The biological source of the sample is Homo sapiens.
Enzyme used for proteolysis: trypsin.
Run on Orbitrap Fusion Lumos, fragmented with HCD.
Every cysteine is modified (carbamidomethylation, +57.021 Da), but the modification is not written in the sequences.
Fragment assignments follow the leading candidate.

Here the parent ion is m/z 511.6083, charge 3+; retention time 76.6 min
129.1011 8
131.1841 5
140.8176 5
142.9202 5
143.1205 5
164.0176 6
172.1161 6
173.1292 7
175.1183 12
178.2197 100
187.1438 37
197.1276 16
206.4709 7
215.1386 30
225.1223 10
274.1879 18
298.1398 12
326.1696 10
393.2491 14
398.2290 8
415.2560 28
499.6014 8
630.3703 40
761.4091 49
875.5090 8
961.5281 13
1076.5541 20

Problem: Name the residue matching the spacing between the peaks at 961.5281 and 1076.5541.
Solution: The gap is 115.0260, which matches aspartate (D), residue mass 115.0269.

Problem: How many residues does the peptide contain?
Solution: Peptide length = 12 residues.

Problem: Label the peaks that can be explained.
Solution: [(175.1183, "y1+"), (274.1879, "y2+"), (630.3703, "y4+"), (761.4091, "y5+"), (961.5281, "y7+"), (1076.5541, "y8+"), (225.1223, "b2-H2O+"), (326.1696, "b3-H2O+"), (215.1386, "a2+")]

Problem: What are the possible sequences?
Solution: ELTIDSIMNK(+114.04)VR
How sure: firm, 99%

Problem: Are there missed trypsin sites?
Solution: No missed sites.

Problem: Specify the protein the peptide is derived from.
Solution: Dual specificity protein kinase TTK (TTK, P33981), residues 10 to 21.

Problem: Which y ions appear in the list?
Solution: y1, y2, y4, y5, y7 and y8.